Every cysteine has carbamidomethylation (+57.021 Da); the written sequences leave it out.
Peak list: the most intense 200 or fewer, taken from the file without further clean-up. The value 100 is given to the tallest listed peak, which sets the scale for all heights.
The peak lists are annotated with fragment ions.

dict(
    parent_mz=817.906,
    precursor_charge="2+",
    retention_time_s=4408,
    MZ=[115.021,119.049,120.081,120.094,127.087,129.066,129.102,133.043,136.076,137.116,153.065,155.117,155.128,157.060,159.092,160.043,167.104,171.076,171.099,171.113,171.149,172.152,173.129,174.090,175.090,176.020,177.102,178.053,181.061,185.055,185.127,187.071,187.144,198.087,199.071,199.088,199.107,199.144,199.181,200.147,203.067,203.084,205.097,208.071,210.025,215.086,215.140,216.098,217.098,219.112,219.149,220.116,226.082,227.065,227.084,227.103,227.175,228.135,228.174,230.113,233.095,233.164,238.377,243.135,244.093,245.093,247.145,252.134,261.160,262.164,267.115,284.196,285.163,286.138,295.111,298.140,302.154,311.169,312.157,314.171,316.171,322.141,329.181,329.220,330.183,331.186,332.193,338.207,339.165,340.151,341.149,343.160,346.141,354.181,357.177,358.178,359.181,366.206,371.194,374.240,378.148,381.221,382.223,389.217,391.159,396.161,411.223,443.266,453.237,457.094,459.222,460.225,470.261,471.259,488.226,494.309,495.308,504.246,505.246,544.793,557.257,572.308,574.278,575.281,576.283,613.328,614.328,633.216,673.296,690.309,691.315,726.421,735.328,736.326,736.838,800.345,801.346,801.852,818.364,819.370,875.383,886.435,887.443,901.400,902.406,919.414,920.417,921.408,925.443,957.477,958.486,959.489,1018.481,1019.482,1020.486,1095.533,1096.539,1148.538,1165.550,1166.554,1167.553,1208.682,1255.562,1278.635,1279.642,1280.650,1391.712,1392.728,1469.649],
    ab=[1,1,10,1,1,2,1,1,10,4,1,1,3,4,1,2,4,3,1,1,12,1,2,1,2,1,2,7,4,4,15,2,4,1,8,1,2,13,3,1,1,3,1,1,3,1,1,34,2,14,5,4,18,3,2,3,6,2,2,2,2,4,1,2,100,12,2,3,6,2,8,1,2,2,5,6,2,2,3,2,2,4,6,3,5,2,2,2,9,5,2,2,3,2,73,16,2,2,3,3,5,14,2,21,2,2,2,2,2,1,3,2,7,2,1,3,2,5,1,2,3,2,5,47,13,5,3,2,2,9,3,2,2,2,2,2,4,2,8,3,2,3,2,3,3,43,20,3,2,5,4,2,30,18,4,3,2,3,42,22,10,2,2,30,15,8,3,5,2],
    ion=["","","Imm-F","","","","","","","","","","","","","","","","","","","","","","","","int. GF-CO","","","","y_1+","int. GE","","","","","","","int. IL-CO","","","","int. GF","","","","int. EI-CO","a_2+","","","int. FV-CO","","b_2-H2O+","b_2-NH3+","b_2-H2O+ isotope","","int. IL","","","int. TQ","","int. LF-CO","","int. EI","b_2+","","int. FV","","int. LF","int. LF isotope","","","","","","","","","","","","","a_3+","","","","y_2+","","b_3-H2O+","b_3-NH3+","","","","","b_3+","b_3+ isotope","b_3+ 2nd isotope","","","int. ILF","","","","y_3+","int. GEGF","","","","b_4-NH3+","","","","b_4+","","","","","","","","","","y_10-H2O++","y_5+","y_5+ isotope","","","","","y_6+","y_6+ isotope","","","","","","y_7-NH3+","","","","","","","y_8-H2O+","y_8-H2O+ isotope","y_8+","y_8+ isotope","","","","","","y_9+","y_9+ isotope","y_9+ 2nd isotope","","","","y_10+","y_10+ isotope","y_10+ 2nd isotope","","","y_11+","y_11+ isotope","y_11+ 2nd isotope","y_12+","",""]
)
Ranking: {"NEILFVTQDGEGFR(+10.01)": "99%"}
Theoretical neutral mass: 1633.7976 Da; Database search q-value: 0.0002; Protein: Inhibitor of Bruton tyrosine kinase (IBTK, Q9P2D0); Protein positions: 448-461; Observed mass: 1633.797 Da

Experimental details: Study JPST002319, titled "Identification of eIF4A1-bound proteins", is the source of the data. Material from Homo sapiens was analysed. Recorded for this sample: strain: HEK293; material: cells; extract: streptavidin pulldown; silac mix: light naive cells vs heavy SBP-tagged eIF4A1-expressing cells. Digestion: trypsin. Note that the instrument was Q Exactive.